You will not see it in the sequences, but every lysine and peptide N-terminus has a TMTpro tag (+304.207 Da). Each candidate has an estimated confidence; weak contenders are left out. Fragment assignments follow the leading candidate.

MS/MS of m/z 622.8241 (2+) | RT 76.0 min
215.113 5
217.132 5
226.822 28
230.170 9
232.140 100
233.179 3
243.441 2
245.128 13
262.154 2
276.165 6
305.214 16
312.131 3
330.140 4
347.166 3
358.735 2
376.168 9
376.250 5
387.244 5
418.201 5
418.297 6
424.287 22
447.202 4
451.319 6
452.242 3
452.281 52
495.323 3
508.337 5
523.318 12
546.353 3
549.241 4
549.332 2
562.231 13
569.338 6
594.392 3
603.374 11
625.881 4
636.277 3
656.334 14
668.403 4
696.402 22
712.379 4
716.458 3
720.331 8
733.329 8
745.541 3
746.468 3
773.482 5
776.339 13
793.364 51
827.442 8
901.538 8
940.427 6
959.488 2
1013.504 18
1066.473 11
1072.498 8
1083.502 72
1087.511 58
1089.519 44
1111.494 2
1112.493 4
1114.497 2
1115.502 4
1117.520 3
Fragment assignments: 215.113 y(2)-NH3 | 217.132 internal PF-CO | 232.140 y(2) | 245.128 internal PF | 305.214 tag ion | 330.140 y(3)-NH3 | 347.166 y(3) | 376.168 internal PFM | 418.201 y(4) | 424.287 a(1) | 447.202 internal PFMA | 452.281 b(1) | 549.241 y(5) | 549.332 b(2) | 562.231 internal PFMAN[Deamidated] | 668.403 a(3) | 696.402 b(3) | 776.339 y(7)-NH3 | 793.364 y(7) | 827.442 b(4) | 1013.504 b(6)
Putative peptide: FPFMAN[Deamidated]GR
Match confidence: very high, 99%
PTMs: deamidation on N6 | Calculated mass: 1243.6344 Da | Intensity explained: 48% | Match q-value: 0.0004

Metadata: Protein digestion was performed with trypsin. MS/MS acquired on Orbitrap Fusion Lumos.